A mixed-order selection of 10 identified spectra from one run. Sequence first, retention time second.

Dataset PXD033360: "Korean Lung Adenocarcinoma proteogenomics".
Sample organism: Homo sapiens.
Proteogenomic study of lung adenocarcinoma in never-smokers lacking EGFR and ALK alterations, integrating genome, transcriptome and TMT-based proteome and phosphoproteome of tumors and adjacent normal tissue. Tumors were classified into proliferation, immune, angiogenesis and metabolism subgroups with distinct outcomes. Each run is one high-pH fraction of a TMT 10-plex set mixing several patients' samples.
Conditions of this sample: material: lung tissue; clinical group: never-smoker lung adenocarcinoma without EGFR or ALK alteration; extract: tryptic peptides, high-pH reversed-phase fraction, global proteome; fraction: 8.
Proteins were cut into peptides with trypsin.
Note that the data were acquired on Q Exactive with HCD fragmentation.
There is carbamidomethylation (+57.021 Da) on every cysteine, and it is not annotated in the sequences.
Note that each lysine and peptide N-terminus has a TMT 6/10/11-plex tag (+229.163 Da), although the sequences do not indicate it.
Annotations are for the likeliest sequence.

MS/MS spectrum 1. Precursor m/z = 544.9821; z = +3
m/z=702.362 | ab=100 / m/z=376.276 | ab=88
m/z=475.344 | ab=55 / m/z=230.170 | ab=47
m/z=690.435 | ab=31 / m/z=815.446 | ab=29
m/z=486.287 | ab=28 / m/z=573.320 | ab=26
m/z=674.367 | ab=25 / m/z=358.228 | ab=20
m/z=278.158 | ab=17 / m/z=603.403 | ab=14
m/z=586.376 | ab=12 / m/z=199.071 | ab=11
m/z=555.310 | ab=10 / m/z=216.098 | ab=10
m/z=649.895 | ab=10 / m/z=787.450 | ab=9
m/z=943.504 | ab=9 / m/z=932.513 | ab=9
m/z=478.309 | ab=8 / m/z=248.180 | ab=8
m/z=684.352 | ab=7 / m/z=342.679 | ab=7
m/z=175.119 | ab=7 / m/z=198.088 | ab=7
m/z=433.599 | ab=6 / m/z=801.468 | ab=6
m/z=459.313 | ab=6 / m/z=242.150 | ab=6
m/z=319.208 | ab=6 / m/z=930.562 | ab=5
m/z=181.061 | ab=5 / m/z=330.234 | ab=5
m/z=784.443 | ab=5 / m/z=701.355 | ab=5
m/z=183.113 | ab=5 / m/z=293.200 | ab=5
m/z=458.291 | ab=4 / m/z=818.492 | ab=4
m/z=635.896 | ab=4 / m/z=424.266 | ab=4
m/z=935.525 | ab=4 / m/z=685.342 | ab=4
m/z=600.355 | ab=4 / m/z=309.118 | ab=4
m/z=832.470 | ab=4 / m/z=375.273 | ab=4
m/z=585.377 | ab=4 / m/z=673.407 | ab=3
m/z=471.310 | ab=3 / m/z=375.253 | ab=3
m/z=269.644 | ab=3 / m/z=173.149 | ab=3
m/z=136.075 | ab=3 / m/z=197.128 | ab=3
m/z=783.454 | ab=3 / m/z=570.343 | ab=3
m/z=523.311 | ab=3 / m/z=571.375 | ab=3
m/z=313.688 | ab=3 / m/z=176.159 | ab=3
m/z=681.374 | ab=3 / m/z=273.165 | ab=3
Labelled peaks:
- y1+ +K, 376.276
- y2+ +V, 475.344
- y3+ +Q, 603.403
- y4+ +S, 690.435
- y5+ +Q, 818.492
- b1+ +Q, 358.228
- b2+ +Q, 486.287
- b3+ +S, 573.320
- b4+ +E, 702.362
- b5+ +L, 815.446
- b6+ +Q, 943.504
- y3-NH3+, 586.376
- y4-NH3+, 673.407
- y5-NH3+, 801.468
- b3-H2O+, 555.310
- b4-H2O+, 684.352
- b4-NH3+, 685.342
- a1+, 330.234
- a2+, 458.291
- a4+, 674.367
- a5+, 787.450
- int. QS-H2O, 198.088
- int. QS, 216.098
- int. LQ, 242.150
- tag ion, 230.170
Best candidate: QQSELQSQVK
Confidence: 99%
Alternative assignments: -
RT: 101.5 min

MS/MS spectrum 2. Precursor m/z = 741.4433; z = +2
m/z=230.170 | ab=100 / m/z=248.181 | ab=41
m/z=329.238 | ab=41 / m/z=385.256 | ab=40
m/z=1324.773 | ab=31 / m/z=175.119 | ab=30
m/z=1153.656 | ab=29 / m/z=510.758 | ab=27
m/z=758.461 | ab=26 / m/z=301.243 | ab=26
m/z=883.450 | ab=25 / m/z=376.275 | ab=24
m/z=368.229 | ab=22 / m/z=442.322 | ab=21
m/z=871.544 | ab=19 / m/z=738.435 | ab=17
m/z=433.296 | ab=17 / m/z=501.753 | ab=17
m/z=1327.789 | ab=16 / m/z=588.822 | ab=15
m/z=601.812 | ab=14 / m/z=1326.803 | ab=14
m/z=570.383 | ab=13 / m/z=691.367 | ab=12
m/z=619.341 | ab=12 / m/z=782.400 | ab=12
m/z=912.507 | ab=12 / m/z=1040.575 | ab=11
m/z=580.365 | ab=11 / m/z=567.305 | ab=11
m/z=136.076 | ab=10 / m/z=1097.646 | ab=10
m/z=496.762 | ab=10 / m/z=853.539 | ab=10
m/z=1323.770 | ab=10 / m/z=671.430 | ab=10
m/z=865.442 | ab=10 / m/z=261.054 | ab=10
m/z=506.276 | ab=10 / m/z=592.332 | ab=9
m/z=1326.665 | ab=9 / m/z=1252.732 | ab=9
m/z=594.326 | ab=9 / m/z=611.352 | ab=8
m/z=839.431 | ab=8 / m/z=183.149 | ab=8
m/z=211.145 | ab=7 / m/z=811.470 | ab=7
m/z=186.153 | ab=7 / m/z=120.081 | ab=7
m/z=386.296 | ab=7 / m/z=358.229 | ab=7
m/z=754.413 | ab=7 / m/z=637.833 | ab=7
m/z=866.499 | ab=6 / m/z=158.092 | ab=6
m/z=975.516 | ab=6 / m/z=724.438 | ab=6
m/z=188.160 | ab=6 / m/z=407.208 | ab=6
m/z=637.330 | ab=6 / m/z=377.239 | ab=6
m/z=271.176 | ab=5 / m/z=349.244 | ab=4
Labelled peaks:
- y1+ +R, 175.119
- y3+ +PL, 385.256
- y5+ +PE, 611.352
- y6+ +L, 724.438
- y7+ +S, 811.470
- y8+ +T, 912.507
- y9+ +Q, 1040.575
- y10+ +L, 1153.656
- b1+ +V, 329.238
- b2+ +L, 442.322
- b3+ +Q, 570.383
- b4+ +T, 671.430
- b5+ +S, 758.461
- b6+ +L, 871.544
- b8+ +PE, 1097.646
- y1-NH3+, 158.092
- y2-NH3+, 271.176
- y3-NH3+, 368.229
- y5-NH3+, 594.326
- b6-H2O+, 853.539
- a1+, 301.243
- tag ion, 230.170
Best candidate: VLQTSLPEPLR
Confidence: 90%
Alternative assignments: -
RT: 151.7 min

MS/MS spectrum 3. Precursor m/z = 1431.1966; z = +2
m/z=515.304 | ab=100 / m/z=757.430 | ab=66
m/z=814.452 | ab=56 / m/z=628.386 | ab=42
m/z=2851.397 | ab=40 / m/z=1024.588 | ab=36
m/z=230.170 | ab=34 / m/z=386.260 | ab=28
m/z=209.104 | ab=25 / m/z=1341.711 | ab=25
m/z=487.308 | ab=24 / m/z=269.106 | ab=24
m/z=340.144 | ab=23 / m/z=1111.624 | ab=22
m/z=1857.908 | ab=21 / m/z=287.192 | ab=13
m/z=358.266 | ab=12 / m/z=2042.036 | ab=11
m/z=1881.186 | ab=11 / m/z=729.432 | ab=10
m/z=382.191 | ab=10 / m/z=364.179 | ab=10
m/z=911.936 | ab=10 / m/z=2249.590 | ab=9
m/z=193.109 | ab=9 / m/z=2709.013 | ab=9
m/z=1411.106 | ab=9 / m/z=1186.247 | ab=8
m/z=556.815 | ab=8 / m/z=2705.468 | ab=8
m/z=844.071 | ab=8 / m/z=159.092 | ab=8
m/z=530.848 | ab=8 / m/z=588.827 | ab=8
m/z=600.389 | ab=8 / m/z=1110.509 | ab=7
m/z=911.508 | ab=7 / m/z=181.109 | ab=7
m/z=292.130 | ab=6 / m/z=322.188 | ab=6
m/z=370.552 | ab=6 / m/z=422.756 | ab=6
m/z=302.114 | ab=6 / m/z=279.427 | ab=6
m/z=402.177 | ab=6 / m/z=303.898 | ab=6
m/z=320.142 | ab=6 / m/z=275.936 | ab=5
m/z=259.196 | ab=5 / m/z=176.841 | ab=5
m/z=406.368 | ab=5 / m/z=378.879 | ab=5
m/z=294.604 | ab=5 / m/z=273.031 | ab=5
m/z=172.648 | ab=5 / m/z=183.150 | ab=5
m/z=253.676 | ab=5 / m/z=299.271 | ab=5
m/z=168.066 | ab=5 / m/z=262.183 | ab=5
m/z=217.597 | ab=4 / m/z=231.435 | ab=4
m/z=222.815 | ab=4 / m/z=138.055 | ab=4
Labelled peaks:
- b1+ +G, 287.192
- b2+ +V, 386.260
- b3+ +E, 515.304
- b4+ +I, 628.386
- b5+ +E, 757.430
- b6+ +G, 814.452
- b7+ +P, 911.508
- b8+ +L, 1024.588
- b9+ +S, 1111.624
- b11+ +TE, 1341.711
- b15+, 1857.908
- b17+ +IA, 2042.036
- a1+, 259.196
- a2+, 358.266
- a3+, 487.308
- a4+, 600.389
- a5+, 729.432
- int. AH-CO, 181.109
- int. AH, 209.104
- int. HM, 269.106
- int. SGF, 292.130
- int. WD, 302.114
- int. IAH, 322.188
- int. AHM, 340.144
- int. HMI, 382.191
- int. TNW, 402.177
- imm(W), 159.092
- tag ion, 230.170
Best candidate: GVEIEGPLSTETNWDIAHMISGFE
Confidence: 99%
Alternative assignments: -
RT: 180.2 min

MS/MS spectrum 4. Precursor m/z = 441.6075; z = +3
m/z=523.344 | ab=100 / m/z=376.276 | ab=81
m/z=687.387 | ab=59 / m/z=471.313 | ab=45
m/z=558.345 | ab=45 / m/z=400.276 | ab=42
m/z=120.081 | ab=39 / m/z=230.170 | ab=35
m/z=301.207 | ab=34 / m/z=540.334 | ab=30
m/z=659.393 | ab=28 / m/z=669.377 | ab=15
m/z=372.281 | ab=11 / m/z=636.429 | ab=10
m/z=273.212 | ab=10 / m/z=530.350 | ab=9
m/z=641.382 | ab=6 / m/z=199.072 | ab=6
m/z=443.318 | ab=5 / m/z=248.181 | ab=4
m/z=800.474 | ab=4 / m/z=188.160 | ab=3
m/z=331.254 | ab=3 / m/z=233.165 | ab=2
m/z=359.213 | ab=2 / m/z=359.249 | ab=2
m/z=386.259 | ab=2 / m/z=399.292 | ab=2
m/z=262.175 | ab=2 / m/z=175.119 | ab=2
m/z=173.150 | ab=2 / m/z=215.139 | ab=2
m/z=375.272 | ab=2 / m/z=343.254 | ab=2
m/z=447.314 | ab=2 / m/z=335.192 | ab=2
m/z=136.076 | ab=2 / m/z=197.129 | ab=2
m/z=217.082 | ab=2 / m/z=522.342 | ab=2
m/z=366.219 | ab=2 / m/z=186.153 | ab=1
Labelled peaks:
- y1+ +K, 376.276
- y2+ +F, 523.344
- y2++, 262.175
- y3+ +I, 636.429
- b1+ +A, 301.207
- b2+ +V, 400.276
- b3+ +A, 471.313
- b4+ +S, 558.345
- b5+ +E, 687.387
- b6+ +I, 800.474
- y1-NH3+, 359.249
- b4-H2O+, 540.334
- b5-H2O+, 669.377
- a1+, 273.212
- a2+, 372.281
- a3+, 443.318
- a4+, 530.350
- a5+, 659.393
- int. SE-H2O, 199.072
- int. SE, 217.082
- imm(F), 120.081
- tag ion, 230.170
Best candidate: AVASEIFK
Confidence: 99%
Alternative assignments: -
RT: 143.4 min

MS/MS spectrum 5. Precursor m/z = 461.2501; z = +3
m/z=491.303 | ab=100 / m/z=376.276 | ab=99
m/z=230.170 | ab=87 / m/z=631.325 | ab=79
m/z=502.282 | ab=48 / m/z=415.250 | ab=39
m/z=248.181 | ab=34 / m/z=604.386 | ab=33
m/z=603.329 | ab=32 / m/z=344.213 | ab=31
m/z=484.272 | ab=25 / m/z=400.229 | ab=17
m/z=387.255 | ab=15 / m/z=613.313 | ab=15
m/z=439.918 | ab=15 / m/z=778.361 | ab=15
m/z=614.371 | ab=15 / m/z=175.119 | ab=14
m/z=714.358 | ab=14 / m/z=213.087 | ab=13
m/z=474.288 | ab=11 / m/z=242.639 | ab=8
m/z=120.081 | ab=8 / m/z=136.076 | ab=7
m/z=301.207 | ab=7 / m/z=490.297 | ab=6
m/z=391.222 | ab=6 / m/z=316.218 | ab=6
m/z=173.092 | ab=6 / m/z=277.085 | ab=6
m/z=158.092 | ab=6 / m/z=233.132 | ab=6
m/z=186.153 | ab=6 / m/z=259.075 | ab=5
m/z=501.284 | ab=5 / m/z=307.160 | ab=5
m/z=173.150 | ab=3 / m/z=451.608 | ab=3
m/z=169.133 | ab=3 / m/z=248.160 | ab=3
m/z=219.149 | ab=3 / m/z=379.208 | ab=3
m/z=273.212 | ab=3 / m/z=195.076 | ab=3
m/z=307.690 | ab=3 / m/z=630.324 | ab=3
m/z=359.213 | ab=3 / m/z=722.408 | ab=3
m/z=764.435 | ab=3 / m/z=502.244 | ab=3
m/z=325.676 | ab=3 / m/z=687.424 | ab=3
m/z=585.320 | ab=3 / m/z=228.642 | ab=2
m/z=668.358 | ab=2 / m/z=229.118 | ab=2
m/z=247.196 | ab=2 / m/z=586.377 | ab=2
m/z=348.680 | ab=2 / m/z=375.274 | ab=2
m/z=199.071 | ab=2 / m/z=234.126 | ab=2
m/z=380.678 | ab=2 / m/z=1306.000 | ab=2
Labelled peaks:
- y1+ +K, 376.276
- y2+ +D, 491.303
- y3+ +I, 604.386
- b1+ +N, 344.213
- b2+ +A, 415.250
- b3+ +S, 502.282
- b4+ +E, 631.325
- b5+ +M[Oxidation], 778.361
- y3-H2O+, 586.377
- y4-CH4SO+, 687.424
- b3-H2O+, 484.272
- b4-H2O+, 613.313
- b5-CH4SO+, 714.358
- a1+, 316.218
- a2+, 387.255
- a3+, 474.288
- a4+, 603.329
- precursor-CH4SO+++, 439.918
- int. ID, 229.118
- int. EM[Oxidation]-H2O, 259.075
- int. EM[Oxidation], 277.085
- tag ion, 230.170
Best candidate: NASEM[Oxidation]IDK
Confidence: 99%
Alternative assignments: -
RT: 96.2 min

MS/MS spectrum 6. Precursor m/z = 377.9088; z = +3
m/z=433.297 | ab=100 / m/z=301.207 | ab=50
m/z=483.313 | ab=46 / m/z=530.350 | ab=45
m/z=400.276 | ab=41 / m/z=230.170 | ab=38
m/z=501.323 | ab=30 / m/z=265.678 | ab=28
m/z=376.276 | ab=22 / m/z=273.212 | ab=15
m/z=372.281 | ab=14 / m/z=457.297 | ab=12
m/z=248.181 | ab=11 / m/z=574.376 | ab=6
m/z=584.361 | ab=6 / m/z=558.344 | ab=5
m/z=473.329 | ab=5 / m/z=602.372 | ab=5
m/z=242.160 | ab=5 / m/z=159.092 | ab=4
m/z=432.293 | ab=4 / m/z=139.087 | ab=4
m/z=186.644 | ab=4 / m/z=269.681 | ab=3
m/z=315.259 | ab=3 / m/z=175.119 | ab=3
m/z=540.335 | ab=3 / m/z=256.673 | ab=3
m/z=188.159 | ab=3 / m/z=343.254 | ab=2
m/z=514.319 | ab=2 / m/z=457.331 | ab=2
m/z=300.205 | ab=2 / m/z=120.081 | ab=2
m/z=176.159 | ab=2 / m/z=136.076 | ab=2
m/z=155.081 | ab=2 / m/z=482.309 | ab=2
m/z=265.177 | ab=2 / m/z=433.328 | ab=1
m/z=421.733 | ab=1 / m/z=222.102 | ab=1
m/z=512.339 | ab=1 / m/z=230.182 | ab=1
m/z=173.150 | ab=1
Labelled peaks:
- y1+ +K, 376.276
- y2+ +G, 433.297
- y3+ +P, 530.350
- y3++, 265.678
- b1+ +A, 301.207
- b2+ +V, 400.276
- b3+ +T, 501.323
- b4+ +T, 602.372
- y3-H2O+, 512.339
- b3-H2O+, 483.313
- b4-H2O+, 584.361
- a1+, 273.212
- a2+, 372.281
- a3+, 473.329
- a4+, 574.376
- int. PG, 155.081
- tag ion, 230.170
Best candidate: AVTTPGK
Confidence: 98%
Alternative assignments: -
RT: 96.5 min

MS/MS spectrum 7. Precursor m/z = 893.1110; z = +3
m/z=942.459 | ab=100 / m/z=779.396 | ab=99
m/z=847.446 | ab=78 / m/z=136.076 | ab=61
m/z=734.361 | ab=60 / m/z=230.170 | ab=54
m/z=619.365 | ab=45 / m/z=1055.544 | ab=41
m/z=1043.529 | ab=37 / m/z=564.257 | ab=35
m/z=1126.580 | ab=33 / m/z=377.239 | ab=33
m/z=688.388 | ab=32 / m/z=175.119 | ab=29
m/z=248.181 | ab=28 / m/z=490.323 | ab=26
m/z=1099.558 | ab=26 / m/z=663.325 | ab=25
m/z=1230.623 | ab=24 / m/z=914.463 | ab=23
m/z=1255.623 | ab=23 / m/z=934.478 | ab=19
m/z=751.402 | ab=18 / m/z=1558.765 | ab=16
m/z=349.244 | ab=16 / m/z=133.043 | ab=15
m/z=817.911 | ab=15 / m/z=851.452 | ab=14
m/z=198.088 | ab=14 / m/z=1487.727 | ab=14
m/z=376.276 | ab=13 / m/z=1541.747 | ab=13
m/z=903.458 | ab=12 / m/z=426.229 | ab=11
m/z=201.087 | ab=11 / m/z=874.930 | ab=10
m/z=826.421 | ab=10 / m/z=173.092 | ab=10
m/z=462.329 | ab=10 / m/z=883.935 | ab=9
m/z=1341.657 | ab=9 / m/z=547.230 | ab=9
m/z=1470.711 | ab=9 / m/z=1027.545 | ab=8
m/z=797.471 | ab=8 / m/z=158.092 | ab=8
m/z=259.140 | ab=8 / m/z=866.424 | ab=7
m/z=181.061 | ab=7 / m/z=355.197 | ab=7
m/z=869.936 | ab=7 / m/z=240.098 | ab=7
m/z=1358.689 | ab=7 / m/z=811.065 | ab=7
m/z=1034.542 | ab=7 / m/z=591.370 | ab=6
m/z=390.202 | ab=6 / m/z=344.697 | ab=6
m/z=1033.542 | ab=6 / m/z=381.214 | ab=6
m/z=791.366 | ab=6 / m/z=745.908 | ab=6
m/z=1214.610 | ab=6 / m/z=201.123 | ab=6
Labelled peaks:
- y1+ +R, 175.119
- y5+, 564.257
- y6+ +V, 663.325
- y7+ +A, 734.361
- y8+ +I, 847.446
- y9+ +S, 934.478
- y10+ +V, 1033.542
- b1+ +F, 377.239
- b2+ +I, 490.323
- b3+ +E, 619.365
- b4+ +C, 779.396
- b5+ +Y, 942.459
- b6+ +I, 1055.544
- b7+ +A, 1126.580
- b8+ +E, 1255.623
- y1-NH3+, 158.092
- y2-NH3+, 259.140
- y5-NH3+, 547.230
- y12-CH4SO+, 1230.623
- y13-CH4SO+, 1358.689
- y14-CH4SO+, 1487.727
- y15-CH4SO+, 1558.765
- a1+, 349.244
- a2+, 462.329
- a3+, 591.370
- a4+, 751.402
- a5+, 914.463
- a6+, 1027.545
- int. AT, 173.092
- int. AE, 201.087
- int. SI, 201.123
- imm(C(cam)), 133.043
- imm(Y), 136.076
- tag ion, 230.170
- y10+ iso1, 1034.542
Best candidate: FIECYIAEQNM[Oxidation]VSIAVGCATR
Confidence: 90%
Alternative assignments: -
RT: 157.4 min

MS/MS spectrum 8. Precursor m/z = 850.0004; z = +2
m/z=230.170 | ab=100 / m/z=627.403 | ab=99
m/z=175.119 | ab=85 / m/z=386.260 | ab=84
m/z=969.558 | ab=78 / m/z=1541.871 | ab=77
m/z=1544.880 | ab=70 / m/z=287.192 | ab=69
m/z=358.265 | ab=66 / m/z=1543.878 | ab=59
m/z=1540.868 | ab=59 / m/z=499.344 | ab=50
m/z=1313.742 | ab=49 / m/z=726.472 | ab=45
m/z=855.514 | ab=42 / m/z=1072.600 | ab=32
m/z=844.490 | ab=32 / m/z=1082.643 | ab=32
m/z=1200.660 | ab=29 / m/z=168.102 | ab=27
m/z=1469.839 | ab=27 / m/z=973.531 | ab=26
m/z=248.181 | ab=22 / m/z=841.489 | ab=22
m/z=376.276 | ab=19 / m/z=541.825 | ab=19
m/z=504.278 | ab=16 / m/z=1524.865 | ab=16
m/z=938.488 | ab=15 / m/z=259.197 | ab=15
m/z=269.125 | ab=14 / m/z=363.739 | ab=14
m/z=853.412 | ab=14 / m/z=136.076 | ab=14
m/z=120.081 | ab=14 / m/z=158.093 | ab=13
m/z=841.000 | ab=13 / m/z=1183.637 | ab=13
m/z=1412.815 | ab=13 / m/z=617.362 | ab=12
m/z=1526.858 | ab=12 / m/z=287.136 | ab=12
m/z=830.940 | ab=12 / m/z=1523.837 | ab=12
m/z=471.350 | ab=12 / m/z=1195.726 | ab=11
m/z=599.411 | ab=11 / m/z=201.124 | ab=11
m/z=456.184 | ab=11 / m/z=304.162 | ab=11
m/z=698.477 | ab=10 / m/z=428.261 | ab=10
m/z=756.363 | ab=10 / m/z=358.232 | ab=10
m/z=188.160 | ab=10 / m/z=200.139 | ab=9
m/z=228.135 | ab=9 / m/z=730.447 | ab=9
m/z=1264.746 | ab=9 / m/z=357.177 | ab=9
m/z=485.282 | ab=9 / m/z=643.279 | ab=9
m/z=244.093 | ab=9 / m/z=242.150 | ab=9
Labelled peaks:
- y1+ +R, 175.119
- y2+ +E, 304.162
- y4+ +SL, 504.278
- y5+ +L, 617.362
- y6+ +I, 730.447
- y7+ +N, 844.490
- y8+ +E, 973.531
- y9+ +V, 1072.600
- y10+ +Q, 1200.660
- y11+ +L, 1313.742
- y12+ +V, 1412.815
- b1+ +G, 287.192
- b2+ +V, 386.260
- b3+ +L, 499.344
- b4+ +Q, 627.403
- b5+ +V, 726.472
- b6+ +E, 855.514
- b7+ +N, 969.558
- b8+ +I, 1082.643
- b9+ +L, 1195.726
- y1-NH3+, 158.093
- y2-NH3+, 287.136
- y10-NH3+, 1183.637
- b10-H2O+, 1264.746
- a1+, 259.197
- a2+, 358.265
- a3+, 471.350
- a4+, 599.411
- a5+, 698.477
- precursor-H2O++, 841.000
- precursor-NH3++, 841.489
- int. QV-CO, 200.139
- int. LS, 201.124
- int. QV, 228.135
- int. LQ, 242.150
- int. EN, 244.093
- int. QVE, 357.177
- tag ion, 230.170
Best candidate: GVLQVENILSLER
Confidence: 99%
Alternative assignments: -
RT: 168.6 min

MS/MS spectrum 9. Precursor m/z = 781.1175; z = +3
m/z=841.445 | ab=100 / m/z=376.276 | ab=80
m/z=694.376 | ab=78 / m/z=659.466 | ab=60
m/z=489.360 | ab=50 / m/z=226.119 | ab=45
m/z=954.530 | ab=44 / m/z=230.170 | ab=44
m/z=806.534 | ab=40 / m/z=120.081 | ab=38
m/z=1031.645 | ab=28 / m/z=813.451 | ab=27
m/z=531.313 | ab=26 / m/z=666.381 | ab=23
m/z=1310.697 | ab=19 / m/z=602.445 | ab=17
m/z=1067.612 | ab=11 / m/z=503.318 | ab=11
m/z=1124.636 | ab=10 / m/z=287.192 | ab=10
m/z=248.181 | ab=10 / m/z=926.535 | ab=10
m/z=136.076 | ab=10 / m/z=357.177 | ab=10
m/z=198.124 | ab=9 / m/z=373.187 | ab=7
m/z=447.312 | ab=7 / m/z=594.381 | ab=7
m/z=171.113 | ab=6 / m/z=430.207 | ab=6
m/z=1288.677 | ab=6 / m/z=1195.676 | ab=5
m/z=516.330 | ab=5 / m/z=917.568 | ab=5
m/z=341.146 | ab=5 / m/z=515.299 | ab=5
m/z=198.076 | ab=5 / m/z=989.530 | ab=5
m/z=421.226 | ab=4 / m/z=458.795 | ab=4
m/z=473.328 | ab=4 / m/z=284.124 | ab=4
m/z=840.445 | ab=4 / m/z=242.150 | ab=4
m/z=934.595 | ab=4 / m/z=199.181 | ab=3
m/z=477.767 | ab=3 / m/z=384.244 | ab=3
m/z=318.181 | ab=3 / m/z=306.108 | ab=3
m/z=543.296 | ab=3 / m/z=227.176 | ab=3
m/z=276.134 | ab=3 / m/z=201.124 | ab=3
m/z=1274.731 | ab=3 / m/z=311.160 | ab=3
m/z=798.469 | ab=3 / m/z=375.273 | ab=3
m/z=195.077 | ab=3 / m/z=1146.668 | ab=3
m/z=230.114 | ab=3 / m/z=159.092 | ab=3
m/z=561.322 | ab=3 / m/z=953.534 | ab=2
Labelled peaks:
- y1+ +K, 376.276
- y2+ +I, 489.360
- y3+ +L, 602.445
- y4+ +G, 659.466
- y5+ +F, 806.534
- y6+ +Q, 934.595
- y7+ +P, 1031.645
- y7++, 516.330
- y8+ +D, 1146.668
- y10+ +GA, 1274.731
- b1+ +G, 287.192
- b2+ +P, 384.244
- b3+ +F, 531.313
- b4+ +Y, 694.376
- b5+ +F, 841.445
- b6+ +I, 954.530
- b7+ +L, 1067.612
- b8+ +G, 1124.636
- b9+ +A, 1195.676
- b10+ +D, 1310.697
- y6-NH3+, 917.568
- a3+, 503.318
- a4+, 666.381
- a5+, 813.451
- a6+, 926.535
- int. LG, 171.113
- int. PQ-CO, 198.124
- int. IL-CO, 199.181
- int. PQ, 226.119
- int. IL, 227.176
- int. LGA, 242.150
- int. QF, 276.134
- int. ADP, 284.124
- int. FGL, 318.181
- int. DPQ, 341.146
- int. LGAD, 357.177
- int. PQF, 373.187
- int. PQFG, 430.207
- int. PQFGL, 543.296
- imm(F), 120.081
- imm(Y), 136.076
- tag ion, 230.170
Best candidate: GPFYFILGADPQFGLIK
Confidence: 99%
Alternative assignments: -
RT: 180.6 min

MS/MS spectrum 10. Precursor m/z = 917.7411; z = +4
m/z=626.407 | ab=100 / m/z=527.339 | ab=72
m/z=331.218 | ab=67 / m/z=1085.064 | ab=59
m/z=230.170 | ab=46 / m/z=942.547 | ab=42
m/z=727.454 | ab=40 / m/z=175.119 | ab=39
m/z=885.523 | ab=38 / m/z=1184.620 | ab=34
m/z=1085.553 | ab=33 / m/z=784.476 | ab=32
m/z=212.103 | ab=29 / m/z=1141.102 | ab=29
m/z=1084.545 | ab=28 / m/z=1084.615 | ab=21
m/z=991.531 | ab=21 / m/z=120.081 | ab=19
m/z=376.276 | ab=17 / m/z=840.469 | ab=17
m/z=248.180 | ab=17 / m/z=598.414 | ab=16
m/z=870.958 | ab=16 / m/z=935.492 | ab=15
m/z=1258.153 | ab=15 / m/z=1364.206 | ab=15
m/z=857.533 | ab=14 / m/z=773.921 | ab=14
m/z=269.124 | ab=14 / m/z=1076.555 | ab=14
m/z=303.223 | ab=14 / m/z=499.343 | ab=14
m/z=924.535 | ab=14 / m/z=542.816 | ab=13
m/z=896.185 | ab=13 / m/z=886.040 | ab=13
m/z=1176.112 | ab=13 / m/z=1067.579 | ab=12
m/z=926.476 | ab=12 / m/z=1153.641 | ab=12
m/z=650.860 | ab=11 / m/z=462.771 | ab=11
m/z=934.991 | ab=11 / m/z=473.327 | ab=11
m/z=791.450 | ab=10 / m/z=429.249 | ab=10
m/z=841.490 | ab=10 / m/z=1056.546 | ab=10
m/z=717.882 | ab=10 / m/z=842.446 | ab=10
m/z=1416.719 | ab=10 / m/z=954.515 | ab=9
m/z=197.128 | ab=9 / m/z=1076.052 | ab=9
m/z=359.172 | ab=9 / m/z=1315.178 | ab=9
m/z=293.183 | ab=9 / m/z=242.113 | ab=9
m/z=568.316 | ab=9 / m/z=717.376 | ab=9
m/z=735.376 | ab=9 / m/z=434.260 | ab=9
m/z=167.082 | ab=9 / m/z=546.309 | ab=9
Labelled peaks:
- y1+ +R, 175.119
- y8++, 429.249
- y10+ +LN, 1084.615
- y10++, 542.816
- y13++ +AYD, 717.376
- y14++ +L, 773.921
- y15++ +H, 842.446
- y16++ +G, 870.958
- y17++ +Q, 934.991
- y18++ +L, 991.531
- y21++ +LGE, 1141.102
- y22++ +S, 1184.620
- y23++ +F, 1258.153
- y24++ +N, 1315.178
- b1+ +T, 331.218
- b3+ +PV, 527.339
- b4+ +V, 626.407
- b5+ +T, 727.454
- b6+ +G, 784.476
- b7+ +T, 885.523
- b8+ +G, 942.547
- b10+ +PN, 1153.641
- y8-NH3+, 840.469
- y9-NH3+, 954.515
- y13-NH3+, 1416.719
- y17-NH3++, 926.476
- y20-NH3++, 1076.052
- y22-NH3++, 1176.112
- b8-H2O+, 924.535
- a1+, 303.223
- a3+, 499.343
- a4+, 598.414
- a7+, 857.533
- int. PV, 197.128
- int. PN, 212.103
- int. GPN, 269.124
- int. PNF, 359.172
- imm(F), 120.081
- tag ion, 230.170
- y13++ iso1, 717.882
- y17++ iso1, 935.492
- y20-NH3++ iso1, 1076.555
Best candidate: TPVVTGTGPNFSLGELQGHLAYDLNPASTGLRR
Confidence: 98%
Alternative assignments: -
RT: 160.7 min